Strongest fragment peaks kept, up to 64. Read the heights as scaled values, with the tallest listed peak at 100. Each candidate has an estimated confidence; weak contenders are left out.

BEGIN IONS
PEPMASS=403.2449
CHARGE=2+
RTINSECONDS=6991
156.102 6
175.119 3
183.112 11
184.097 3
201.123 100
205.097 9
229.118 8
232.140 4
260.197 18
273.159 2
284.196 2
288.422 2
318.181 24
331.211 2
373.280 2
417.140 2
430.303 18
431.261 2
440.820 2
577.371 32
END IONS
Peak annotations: 201.123 (a_2); 205.097 (internal FG); 229.118 (b_2); 260.197 (y_2); 284.196 (internal GLL); 318.181 (internal LFG); 373.280 (y_3); 430.303 (y_4); 577.371 (y_5)
Leading candidate: DLFGLLK
Estimated confidence: near certain
Calculated mass: 804.4745 Da | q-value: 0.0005 | Source protein: Transcriptional regulator, LuxR family (SPO1610, Q5LT04) | Species: Ruegeria pomeroyi | Neutral mass: 804.475 Da | Residues whose order the peaks leave open: D1-L2, L6-K7

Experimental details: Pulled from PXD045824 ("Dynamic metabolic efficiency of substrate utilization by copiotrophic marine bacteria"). Organisms in this study: Alteromonas macleodii and Ruegeria pomeroyi DSS-3. Conditions of this sample: strain: DSS-3; material: cells; medium: glucose + acetate. The digest was prepared with trypsin. Instrument | Orbitrap Fusion.